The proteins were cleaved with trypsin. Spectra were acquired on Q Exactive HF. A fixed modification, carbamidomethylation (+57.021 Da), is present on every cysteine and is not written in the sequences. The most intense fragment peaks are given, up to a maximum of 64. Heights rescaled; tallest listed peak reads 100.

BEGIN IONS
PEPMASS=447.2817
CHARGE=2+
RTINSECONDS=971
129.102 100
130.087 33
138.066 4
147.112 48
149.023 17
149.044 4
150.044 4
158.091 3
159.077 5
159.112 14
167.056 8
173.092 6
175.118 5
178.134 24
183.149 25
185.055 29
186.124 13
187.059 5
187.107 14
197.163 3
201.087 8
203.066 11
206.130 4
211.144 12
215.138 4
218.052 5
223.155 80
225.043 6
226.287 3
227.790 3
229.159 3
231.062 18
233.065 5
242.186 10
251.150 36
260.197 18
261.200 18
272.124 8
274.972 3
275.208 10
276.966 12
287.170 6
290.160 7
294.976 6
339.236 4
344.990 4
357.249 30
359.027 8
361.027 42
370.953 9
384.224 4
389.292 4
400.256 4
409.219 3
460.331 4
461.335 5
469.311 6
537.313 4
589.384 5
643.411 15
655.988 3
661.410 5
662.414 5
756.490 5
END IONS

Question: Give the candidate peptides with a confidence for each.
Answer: HITGKPIK [99%]

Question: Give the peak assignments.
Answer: y1-H2O 129.102, y1-NH3 130.087, y1 147.112, a2 223.155, y2-H2O 242.186, b2 251.150, y2 260.197, internal-TGK 287.170, y3-H2O 339.236, y3 357.249, internal-TGKP 384.224, internal-ITGK 400.256, b4 409.219, b5 537.313, y6 643.411, y7 756.490

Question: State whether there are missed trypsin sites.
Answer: No.

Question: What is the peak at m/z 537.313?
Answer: m/z 537.313 is labelled b5, which refers to the first 5 residues (HITGK), charge 1+.

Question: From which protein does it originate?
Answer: Signal recognition particle protein (ffh, B4EUW3, Proteus mirabilis), residues 264 to 271.

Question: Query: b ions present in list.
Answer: b2, b4 and b5.